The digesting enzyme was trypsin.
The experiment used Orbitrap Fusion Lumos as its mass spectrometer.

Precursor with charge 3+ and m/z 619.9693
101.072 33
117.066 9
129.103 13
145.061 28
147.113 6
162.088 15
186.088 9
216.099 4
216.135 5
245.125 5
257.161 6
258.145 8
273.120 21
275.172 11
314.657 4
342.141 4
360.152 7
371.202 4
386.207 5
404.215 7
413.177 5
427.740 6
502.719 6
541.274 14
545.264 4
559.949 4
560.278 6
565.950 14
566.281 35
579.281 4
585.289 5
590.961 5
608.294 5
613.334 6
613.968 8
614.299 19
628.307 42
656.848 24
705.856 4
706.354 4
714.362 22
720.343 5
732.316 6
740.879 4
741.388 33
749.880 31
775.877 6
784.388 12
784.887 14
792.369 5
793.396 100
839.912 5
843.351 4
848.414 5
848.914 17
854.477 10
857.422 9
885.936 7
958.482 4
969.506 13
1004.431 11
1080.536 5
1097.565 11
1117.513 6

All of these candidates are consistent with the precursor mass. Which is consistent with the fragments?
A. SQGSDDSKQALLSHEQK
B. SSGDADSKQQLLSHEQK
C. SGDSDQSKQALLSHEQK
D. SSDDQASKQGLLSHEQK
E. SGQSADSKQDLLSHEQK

Answer: E (SGQSADSKQDLLSHEQK). Compare the matched b and y ions: 20 for A, 15 for B, 17 for C, 15 for D and 26 for E.

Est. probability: 0.99
Peak assignments: {"147.113": "y1", "275.172": "y2", "404.215": "y3", "541.274": "y4", "628.307": "y5", "314.657": "y5 2+", "741.388": "y6", "371.202": "y6 2+", "854.477": "y7", "427.740": "y7 2+", "969.506": "y8", "1097.565": "y9", "613.334": "y10 2+", "656.848": "y11 2+", "714.362": "y12 2+", "749.880": "y13 2+", "793.396": "y14 2+", "857.422": "y15 2+", "885.936": "y16 2+", "590.961": "y16 3+", "145.061": "b2", "273.120": "b3", "360.152": "b4", "1004.431": "b10", "502.719": "b10 2+", "1117.513": "b11", "792.369": "b15 2+", "129.103": "y1-H2O", "257.161": "y2-H2O", "258.145": "y2-NH3", "386.207": "y3-H2O", "1080.536": "y9-NH3", "740.879": "y13-H2O 2+", "784.388": "y14-H2O 2+", "784.887": "y14-NH3 2+", "848.414": "y15-H2O 2+", "848.914": "y15-NH3 2+", "342.141": "b4-H2O", "413.177": "b5-H2O", "117.066": "a2", "245.125": "a3", "613.968": "precursor-H2O 3+", "614.299": "precursor-NH3 3+", "186.088": "int. GQ", "216.099": "int. QS", "216.135": "int. SK", "101.072": "Imm-Q"}